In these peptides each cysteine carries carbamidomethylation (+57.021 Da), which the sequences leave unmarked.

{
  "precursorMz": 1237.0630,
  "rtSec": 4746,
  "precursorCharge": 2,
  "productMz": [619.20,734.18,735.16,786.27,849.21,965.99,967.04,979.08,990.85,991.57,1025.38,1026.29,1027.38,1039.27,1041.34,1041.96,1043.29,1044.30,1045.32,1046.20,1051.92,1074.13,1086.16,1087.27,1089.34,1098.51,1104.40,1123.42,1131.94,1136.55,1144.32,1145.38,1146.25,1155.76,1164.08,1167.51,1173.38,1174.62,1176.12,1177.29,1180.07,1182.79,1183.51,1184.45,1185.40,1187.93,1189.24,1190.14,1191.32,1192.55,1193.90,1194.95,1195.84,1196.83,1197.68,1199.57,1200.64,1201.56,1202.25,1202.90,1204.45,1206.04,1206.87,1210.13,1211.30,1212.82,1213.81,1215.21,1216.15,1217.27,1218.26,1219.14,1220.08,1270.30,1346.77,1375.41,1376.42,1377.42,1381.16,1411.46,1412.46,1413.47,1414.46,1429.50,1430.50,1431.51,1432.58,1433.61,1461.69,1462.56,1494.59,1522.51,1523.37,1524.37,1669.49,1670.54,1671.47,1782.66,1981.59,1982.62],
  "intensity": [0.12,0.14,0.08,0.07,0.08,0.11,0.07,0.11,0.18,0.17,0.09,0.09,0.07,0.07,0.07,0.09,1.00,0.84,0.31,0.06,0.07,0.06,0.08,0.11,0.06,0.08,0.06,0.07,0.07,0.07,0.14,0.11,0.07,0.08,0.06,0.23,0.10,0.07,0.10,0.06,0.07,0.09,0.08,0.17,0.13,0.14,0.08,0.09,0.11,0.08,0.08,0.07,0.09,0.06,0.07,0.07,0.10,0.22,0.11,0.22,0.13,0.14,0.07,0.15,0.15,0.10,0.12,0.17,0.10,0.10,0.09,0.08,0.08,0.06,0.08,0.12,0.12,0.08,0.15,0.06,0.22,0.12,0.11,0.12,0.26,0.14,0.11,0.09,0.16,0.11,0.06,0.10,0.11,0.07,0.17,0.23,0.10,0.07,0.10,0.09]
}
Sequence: YN(deam)LTPTIFFCATPPDDGNLCR
Reliability: highly likely
Mods: deamidation on N2
Share of listed intensity explained: 35%
Bonds covered: 11 of 20
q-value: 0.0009
Measured neutral mass: 2472.111 Da
Residues whose order the peaks leave open: Y1-L3, P5-T6, C10-A11, G17-R21
Fragment matches: 619.20 y5, 734.18 y6, 735.16 y6 M+1, 786.27 b7-H2O, 849.21 y7, 990.85 y17 2+, 1026.29 y9-NH3, 1027.38 y9-NH3 M+1, 1041.34 y18 2+, 1043.29 y9, 1044.30 y9 M+1, 1144.32 y10, 1145.38 y10 M+1, 1375.41 y12, 1376.42 y12 M+1, 1412.46 b12-H2O, 1430.50 b12, 1431.51 b12 M+1, 1522.51 y13, 1523.37 y13 M+1, 1669.49 y14, 1782.66 y15

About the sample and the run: The digestion used trypsin. The data were collected using CID fragmentation. Expect fragment mass errors of up to 0.5 m/z.